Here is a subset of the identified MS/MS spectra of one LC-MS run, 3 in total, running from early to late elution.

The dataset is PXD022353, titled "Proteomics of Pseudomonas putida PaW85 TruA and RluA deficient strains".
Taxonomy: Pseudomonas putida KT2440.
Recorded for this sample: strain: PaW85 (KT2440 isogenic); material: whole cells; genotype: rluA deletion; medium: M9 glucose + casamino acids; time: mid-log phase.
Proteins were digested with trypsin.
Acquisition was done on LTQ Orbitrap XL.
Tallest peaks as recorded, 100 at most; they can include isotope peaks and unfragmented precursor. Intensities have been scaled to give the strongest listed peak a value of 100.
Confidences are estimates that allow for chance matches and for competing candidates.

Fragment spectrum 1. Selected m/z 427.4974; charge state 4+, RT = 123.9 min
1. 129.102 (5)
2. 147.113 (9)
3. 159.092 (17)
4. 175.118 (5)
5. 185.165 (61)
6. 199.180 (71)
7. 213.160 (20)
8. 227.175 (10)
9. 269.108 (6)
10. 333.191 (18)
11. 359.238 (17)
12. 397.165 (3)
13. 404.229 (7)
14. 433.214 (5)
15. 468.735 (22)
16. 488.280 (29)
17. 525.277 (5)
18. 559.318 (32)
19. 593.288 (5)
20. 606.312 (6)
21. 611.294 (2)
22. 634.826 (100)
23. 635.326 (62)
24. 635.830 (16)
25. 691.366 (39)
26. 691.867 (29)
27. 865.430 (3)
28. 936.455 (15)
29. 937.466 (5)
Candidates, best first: {"VLIIGSGGREHALAWK": "90%"}
Assignments: [(634.83, "y12^2+"), (199.18, "internal-LI-28"), (635.33, "y12^2+ isotope"), (185.17, "a2"), (691.37, "y13^2+"), (691.87, "y13^2+ isotope"), (213.16, "b2"), (333.19, "y2"), (159.09, "immonium W"), (635.83, "y12^2+ 2nd isotope"), (227.18, "internal-LI"), (147.11, "y1"), (404.23, "y3"), (606.31, "y11^2+"), (129.10, "y1-18"), (525.28, "y9-18^2+")]
Likely co-fragmented peptide: MHQLTLAEIAR/3 at m/z 428.23, with y1 175.12, b2 269.11, y3 359.24, b3 397.17, y4 488.28, y5 559.32, b5 611.29

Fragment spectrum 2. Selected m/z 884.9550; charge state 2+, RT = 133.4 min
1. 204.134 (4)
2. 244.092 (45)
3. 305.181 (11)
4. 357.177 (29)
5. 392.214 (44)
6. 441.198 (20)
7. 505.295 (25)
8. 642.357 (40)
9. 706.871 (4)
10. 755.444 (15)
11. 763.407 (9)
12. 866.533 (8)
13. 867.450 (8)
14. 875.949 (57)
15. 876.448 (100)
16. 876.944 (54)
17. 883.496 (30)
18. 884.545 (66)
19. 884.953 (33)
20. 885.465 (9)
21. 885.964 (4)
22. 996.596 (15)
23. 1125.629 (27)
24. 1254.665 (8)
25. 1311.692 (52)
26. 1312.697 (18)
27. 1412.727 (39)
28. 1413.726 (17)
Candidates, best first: {"QDLTGEEIQLHLSTGK": "99%"}
Assignments: [(876.45, "precursor-17^2+"), (875.95, "precursor-18^2+"), (876.94, "precursor-17^2+ isotope"), (1311.69, "y12"), (244.09, "b2"), (392.21, "y4"), (642.36, "y6"), (1412.73, "y13"), (884.95, "precursor^2+"), (357.18, "b3"), (1125.63, "y10"), (505.30, "y5"), (441.20, "b4-17"), (1312.70, "y12 isotope"), (1413.73, "y13 isotope"), (996.60, "y9"), (755.44, "y7"), (305.18, "y3"), (763.41, "y14^2+"), (1254.67, "y11"), (204.13, "y2"), (706.87, "y13^2+")]

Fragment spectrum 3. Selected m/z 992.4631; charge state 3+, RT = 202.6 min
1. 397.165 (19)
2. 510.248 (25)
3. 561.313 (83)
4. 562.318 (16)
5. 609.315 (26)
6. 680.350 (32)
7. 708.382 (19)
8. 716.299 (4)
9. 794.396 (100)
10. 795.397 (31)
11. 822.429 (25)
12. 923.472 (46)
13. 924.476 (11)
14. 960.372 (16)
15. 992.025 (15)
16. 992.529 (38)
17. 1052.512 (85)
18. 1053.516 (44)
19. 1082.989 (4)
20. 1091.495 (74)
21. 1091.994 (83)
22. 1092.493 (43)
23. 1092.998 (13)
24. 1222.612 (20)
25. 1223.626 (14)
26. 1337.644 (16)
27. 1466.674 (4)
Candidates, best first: {"VHC[Carbamidomethyl]IVANPPFGGMEEDGIETNFPAAFR": "99%"}
Assignments: [(794.40, "b7"), (1052.51, "y9"), (1091.99, "y20^2+ isotope"), (561.31, "y5"), (1091.50, "y20^2+"), (923.47, "y8"), (1053.52, "y9 isotope"), (1092.49, "y20^2+ 2nd isotope"), (680.35, "b6"), (795.40, "b7 isotope"), (609.32, "b5"), (822.43, "y7"), (510.25, "b4"), (1222.61, "y11"), (708.38, "y6"), (397.17, "b3"), (562.32, "y5 isotope"), (1337.64, "y12"), (1093.00, "y20^2+ 3rd isotope"), (924.48, "y8 isotope"), (1466.67, "y13"), (1082.99, "y20-17^2+")]